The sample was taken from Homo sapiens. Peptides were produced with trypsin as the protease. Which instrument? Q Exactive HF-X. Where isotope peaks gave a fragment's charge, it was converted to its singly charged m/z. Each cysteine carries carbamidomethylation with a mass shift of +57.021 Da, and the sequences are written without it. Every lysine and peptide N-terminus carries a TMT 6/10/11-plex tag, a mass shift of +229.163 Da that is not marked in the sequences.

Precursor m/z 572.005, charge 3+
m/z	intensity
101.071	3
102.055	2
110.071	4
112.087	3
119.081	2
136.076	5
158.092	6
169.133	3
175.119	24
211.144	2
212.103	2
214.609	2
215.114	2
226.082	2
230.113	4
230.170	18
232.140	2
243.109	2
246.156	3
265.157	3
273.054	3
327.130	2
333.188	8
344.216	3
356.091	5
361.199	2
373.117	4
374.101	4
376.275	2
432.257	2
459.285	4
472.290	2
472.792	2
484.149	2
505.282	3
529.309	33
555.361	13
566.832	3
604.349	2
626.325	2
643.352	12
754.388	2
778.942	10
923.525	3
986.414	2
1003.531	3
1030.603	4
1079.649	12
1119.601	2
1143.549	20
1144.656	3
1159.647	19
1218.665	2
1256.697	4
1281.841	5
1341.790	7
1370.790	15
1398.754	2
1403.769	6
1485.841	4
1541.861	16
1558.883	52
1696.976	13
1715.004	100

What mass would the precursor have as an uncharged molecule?
Subtract 1.00728 from the m/z and multiply the result by 3: 1712.993 Da.

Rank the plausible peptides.
NNQKSEPLIGR
Certainty: very high
Other candidates: none

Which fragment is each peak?
m/z 101.07: immonium Q
m/z 102.06: immonium E
m/z 112.09: immonium R-NH3
m/z 158.09: y1-NH3
m/z 175.12: y1
m/z 215.11: y2-NH3
m/z 230.17: tag ion
m/z 232.14: y2
m/z 344.22: b1
m/z 472.29: b4²⁺
m/z 472.79: b4²⁺+i
m/z 555.36: y5
m/z 1030.60: b5
m/z 1159.65: b6
m/z 1256.70: b7
m/z 1370.79: y10

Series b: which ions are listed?
b1, b4, b5, b6 and b7.